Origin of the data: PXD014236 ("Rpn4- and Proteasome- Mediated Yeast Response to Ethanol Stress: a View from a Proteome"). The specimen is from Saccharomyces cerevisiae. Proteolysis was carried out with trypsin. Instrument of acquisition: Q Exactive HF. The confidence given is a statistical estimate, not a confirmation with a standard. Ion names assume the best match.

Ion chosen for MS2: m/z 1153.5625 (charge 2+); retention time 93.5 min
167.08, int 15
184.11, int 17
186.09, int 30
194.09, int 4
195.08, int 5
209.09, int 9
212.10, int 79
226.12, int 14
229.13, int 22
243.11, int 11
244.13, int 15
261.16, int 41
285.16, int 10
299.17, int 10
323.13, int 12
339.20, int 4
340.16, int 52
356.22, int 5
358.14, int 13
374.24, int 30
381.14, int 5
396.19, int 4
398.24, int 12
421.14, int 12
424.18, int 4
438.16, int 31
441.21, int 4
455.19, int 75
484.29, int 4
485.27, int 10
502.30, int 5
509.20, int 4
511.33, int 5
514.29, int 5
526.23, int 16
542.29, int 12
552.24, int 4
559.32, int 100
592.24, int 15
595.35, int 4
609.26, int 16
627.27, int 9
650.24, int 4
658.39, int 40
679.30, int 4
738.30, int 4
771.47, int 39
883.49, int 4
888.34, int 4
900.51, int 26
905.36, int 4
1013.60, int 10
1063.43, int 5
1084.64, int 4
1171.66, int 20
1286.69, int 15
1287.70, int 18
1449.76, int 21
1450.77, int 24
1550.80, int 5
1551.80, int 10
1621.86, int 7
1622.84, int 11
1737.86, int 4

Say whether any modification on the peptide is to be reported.
No, nothing to report.

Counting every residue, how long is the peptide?
The peptide has 21 residues.

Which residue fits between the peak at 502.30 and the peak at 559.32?
The gap amounts to 57.02; the matching residue is glycine (G) at residue mass 57.02.

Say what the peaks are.
184.11 [internal PN-CO] | 186.09 [internal GQ] | 212.10 [internal PN] | 243.11 [internal NQ] | 244.13 [y2-NH3] | 261.16 [y2] | 285.16 [internal VGQ] | 299.17 [internal GQL] | 340.16 [internal PNQ] | 356.22 [internal LEL] | 358.14 [internal NQD] | 374.24 [y3] | 398.24 [internal LVGQ] | 424.18 [b4-H2O] | 441.21 [internal TPNQ] | 455.19 [internal PNQD] | 484.29 [y4-H2O] | 485.27 [y4-NH3] | 502.30 [y4] | 526.23 [internal PNQDA] | 542.29 [y5-NH3] | 552.24 [b5-H2O] | 559.32 [y5] | 627.27 [internal PNQDAT] | 658.39 [y6] | 738.30 [b7-H2O] | 771.47 [y7] | 883.49 [y8-NH3] | 900.51 [y8] | 1013.60 [y9] | 1084.64 [y10] | 1171.66 [y11] | 1286.69 [y12] | 1287.70 [y12 M+1] | 1449.76 [y13] | 1450.77 [y13 M+1] | 1550.80 [y14]

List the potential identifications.
#1 ETPNQDATYDSALELVGQLNK (prob. 99%)